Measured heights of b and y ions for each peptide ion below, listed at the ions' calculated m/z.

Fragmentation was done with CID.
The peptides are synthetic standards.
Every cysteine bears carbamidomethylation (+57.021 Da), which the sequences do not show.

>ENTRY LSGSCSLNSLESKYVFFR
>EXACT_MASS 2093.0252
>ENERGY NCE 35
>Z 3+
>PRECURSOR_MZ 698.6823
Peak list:
(947.46, 100%) y16++
(990.98, 38%) y17++
(875.44, 25%) y14++
(795.42, 20%) y13++
(751.90, 9%) y12++
(473.76, 6%) y7++
(731.39, 6%) y5
(469.26, 4%) y3
(638.34, 3%) y10++
(568.32, 3%) y4
(538.28, 2%) y8++
(345.18, 2%) b4
(594.82, 1%) y9++
(946.51, 1%) y7
(201.12, 1%) b2
(505.21, 1%) b5
(859.48, 1%) y6
(1148.53, 1%) b11
(592.24, 1%) b6
(819.37, 1%) b8
(1075.56, 1%) y8
(322.19, 1%) y2
(430.24, 1%) y6++
(763.86, 1%) b14++
(366.20, 1%) y5++
(906.40, 1%) b9
(705.32, 1%) b7
(1019.48, 1%) b10
(1188.64, 1%) y9
(258.14, 1%) b3
(235.13, 1%) y3++
(1389.72, 1%) y11
(1235.56, 1%) b12
(960.46, 1%) b17++
(284.67, 1%) y4++
(1363.65, 1%) b13
(886.93, 1%) b16++
(1275.67, 1%) y10

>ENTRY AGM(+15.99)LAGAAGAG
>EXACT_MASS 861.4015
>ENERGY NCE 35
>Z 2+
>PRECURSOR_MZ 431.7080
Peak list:
(460.22, 100%) b5
(403.19, 94%) y6
(474.23, 54%) y7
(588.28, 53%) b7
(659.32, 36%) b8
(275.14, 36%) y4
(389.19, 33%) b4
(716.34, 31%) b9
(517.24, 27%) b6
(346.17, 23%) y5
(587.31, 14%) y8
(276.10, 14%) b3
(204.10, 12%) y3
(787.38, 6%) b10
(129.07, 6%) b2
(147.08, 4%) y2
(734.35, 1%) y9
(791.37, 1%) y10

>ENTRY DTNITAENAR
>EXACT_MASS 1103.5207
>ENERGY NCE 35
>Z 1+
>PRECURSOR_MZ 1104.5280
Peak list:
(989.50, 100%) y9
(360.20, 6%) y3
(888.45, 3%) y8
(774.41, 3%) y7
(930.42, 3%) b9
(661.33, 2%) y6
(745.34, 2%) b7
(560.28, 2%) y5
(616.29, 1%) b6
(489.24, 1%) y4
(545.26, 1%) b5
(444.21, 1%) b4
(859.38, 1%) b8
(331.12, 1%) b3